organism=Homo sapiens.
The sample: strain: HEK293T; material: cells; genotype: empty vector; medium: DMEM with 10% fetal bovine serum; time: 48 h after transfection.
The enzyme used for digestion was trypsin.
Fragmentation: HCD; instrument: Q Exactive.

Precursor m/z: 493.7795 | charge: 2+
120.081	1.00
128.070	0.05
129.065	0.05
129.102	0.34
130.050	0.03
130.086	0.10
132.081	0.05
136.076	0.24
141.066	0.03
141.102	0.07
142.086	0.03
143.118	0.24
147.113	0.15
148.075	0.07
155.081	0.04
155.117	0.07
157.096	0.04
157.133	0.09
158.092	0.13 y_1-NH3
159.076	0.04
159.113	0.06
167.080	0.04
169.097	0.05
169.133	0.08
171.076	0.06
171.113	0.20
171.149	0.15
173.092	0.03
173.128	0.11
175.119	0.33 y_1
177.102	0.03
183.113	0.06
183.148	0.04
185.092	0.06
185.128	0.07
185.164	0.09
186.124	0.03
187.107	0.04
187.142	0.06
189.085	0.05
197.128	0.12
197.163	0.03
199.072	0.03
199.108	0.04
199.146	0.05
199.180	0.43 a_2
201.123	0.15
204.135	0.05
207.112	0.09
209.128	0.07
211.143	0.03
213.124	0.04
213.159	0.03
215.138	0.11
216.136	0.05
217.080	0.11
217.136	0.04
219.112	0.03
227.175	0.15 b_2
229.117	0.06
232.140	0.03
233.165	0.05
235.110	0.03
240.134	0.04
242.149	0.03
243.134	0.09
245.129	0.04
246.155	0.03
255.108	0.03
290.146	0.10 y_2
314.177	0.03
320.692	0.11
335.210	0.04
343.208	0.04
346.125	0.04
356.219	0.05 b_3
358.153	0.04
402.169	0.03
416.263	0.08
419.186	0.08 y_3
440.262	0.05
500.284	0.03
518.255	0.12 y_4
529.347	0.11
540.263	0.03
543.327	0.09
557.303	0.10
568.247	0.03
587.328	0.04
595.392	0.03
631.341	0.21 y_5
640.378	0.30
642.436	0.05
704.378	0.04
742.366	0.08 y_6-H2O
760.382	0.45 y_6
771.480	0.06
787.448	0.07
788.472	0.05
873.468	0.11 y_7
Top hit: LLQ[Deamidated]LVEDR (confidence 99%)
Molecular formula: C43H75N11O15
Calculated mass: 985.5444 Da
Share of listed intensity explained: 24%
Protein: Probable ATP-dependent RNA helicase DDX5 (DDX5, P17844)
Observed mass: 985.544 Da
Order taken from the database: none